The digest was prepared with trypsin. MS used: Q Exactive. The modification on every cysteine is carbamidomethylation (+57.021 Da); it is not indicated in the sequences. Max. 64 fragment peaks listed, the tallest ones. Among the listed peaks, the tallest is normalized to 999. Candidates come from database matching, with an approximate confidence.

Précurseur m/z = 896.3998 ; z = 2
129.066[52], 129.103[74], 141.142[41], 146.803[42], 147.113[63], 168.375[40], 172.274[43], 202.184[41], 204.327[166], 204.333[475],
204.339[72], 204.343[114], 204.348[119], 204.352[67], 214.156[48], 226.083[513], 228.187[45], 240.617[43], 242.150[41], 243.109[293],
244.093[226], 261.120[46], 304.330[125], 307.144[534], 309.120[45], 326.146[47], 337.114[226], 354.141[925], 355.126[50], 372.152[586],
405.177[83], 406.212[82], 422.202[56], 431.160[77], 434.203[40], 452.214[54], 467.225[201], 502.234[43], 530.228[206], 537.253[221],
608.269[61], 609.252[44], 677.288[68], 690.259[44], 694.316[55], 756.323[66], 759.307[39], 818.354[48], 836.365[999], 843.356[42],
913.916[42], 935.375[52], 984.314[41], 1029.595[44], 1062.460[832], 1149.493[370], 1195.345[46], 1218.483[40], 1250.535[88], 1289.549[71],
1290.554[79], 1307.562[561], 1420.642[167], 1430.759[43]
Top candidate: ENQLGTSPEPSDMVCK
Probability correct: 99%
Alternative assignments: none found
Mods: only the fixed ones
Calculated monoisotopic mass: 1790.7815 Da
Precursor mass error: +2.0 ppm
Explained intensity: 72%
Cleavages seen: 11 of 15
Precursor neutral mass: 1790.785 Da
Stretches of unproven order: E1-N2, P8-E9, P10-D12
Fragment ions: y1+ (147.113), y2+ (307.144), y3+ (406.212), y4+ (537.253), y7+ (836.365), y9+ (1062.460), y10+ (1149.493), y11+ (1250.535), y12+ (1307.562), y13+ (1420.642), b2+ (244.093), b3+ (372.152), y1-H2O+ (129.103), y7-H2O+ (818.354), y12-H2O+ (1289.549), b2-H2O+ (226.083), b3-H2O+ (354.141), b3-NH3+ (355.126), b4-H2O+ (467.225), internal QL-CO (214.156), internal QL (242.150), internal NQ (243.109), internal PSDM (431.160), internal PSDMV (530.228), internal PSDMVC (690.259), y12-H2O+ M+1 (1290.554)